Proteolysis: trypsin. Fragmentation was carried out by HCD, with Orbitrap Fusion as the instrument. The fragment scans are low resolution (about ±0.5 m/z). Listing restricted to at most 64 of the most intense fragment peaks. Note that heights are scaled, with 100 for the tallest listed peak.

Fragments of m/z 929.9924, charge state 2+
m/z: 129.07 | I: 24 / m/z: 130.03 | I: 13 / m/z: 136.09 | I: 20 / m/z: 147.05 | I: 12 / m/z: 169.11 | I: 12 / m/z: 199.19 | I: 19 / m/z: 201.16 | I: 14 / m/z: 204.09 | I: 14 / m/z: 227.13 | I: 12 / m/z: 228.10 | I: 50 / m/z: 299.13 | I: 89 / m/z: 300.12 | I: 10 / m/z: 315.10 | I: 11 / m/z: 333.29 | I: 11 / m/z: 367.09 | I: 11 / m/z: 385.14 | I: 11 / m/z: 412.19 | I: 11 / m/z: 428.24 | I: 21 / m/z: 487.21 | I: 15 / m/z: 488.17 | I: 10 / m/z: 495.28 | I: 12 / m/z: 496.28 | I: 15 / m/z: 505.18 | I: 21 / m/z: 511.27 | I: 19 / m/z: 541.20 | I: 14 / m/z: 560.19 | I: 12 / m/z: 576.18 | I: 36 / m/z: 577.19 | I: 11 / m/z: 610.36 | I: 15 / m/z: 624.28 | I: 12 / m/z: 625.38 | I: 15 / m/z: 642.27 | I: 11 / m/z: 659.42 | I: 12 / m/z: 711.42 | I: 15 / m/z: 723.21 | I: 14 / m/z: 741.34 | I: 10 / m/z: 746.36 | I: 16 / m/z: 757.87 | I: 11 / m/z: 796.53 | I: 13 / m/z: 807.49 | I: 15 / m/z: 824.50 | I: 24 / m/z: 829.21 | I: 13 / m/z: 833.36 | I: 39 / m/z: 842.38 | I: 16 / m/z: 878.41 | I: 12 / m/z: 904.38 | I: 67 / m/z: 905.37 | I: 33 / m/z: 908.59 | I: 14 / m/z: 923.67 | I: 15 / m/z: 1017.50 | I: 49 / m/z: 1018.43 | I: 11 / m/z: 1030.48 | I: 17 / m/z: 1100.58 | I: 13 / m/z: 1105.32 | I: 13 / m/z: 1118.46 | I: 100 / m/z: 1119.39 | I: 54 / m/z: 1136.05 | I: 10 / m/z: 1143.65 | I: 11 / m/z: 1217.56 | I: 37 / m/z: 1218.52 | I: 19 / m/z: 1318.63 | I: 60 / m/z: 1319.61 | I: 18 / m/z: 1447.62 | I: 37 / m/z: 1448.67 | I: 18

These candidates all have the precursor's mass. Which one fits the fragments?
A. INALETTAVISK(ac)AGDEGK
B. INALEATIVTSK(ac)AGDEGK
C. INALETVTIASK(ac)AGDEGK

INALETVTIASK(ac)AGDEGK (C). b and y ions matched in the spectrum: 16 for A, 16 for B and 22 for C.

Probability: 90%
What each peak is: 129.07 y1-H2O, 147.05 y1, 204.09 y2, 228.10 b2, 299.13 b3, 315.10 y3-H2O, 412.19 b4, 487.21 y5-H2O, 505.18 y5, 541.20 b5, 576.18 y6, 577.19 y6 M+1, 624.28 b6-H2O, 625.38 b6-NH3, 642.27 b6, 741.34 b7, 746.36 y7, 824.50 b8-H2O, 833.36 y8, 842.38 b8, 904.38 y9, 905.37 y9 M+1, 1017.50 y10, 1018.43 y10 M+1, 1118.46 y11, 1119.39 y11 M+1, 1217.56 y12, 1218.52 y12 M+1, 1318.63 y13, 1319.61 y13 M+1, 1447.62 y14, 1448.67 y14 M+1